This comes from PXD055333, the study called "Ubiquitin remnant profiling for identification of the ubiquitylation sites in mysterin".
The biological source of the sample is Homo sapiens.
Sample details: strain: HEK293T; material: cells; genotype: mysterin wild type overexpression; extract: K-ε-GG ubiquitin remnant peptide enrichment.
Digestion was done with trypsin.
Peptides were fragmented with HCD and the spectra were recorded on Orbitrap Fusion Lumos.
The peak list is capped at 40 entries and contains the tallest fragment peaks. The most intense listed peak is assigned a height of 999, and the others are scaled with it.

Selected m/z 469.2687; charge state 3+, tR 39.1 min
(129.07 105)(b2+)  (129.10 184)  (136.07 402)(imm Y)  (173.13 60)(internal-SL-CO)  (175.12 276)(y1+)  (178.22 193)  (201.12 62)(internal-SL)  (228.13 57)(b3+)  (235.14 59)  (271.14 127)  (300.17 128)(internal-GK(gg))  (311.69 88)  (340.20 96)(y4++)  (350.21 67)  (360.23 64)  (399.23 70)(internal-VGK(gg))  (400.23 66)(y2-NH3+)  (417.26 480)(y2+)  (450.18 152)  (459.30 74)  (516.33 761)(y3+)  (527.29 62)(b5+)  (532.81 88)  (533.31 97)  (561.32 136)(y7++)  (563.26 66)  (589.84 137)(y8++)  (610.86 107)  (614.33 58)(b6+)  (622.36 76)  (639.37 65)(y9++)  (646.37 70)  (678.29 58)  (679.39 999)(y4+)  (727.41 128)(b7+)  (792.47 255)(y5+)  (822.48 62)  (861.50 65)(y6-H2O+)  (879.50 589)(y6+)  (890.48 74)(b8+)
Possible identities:
1) AGVGK(gg)SLYVK(gg)R: 0.90
Modified residues: a diglycine remnant of ubiquitin on K5 and a diglycine remnant of ubiquitin on K10 | Formula: C61H104N20O18 | Matched intensity: 76% | Bonds covered: 9 of 10 | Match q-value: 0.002 | From protein: E3 ubiquitin-protein ligase RNF213 (RNF213, Q63HN8) | Residues: 1994-2004 | Organism: Homo sapiens | Residues whose order the peaks leave open: A1-G2